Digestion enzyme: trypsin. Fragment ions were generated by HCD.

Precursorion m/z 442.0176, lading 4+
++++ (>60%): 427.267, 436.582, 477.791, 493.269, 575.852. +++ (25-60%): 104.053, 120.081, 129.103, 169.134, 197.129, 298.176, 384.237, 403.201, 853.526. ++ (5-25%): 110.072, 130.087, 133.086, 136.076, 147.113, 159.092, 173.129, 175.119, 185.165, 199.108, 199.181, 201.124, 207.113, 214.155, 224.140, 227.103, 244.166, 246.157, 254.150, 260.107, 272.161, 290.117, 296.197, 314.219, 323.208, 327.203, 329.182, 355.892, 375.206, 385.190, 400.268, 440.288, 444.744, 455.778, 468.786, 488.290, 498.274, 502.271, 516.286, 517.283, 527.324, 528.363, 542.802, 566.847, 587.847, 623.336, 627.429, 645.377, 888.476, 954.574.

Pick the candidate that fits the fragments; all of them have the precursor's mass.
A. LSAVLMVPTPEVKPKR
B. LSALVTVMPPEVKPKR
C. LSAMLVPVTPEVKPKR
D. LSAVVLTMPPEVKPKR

Selected: C, LSAMLVPVTPEVKPKR. Counting the matched b and y ions gives 13 for A, 9 for B, 16 for C and 9 for D.

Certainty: very high
Annotation:
175.119 y1
400.268 y3
528.363 y4
627.429 y5
314.219 y5++
853.526 y7
427.267 y7++
954.574 y8
477.791 y8++
527.324 y9++
575.852 y10++
384.237 y10+++
201.124 b2
272.161 b3
403.201 b4
516.286 b5
468.786 y8-H2O++
566.847 y10-H2O++
254.150 b3-H2O
385.190 b4-H2O
498.274 b5-H2O
173.129 a2
244.166 a3
375.206 a4
488.290 a5
169.134 internal-VP-CO
197.129 internal-VP
199.108 internal-TP
227.103 internal-PE
290.117 internal-SAM
296.197 internal-VPV
298.176 internal-PVT
104.053 Imm-M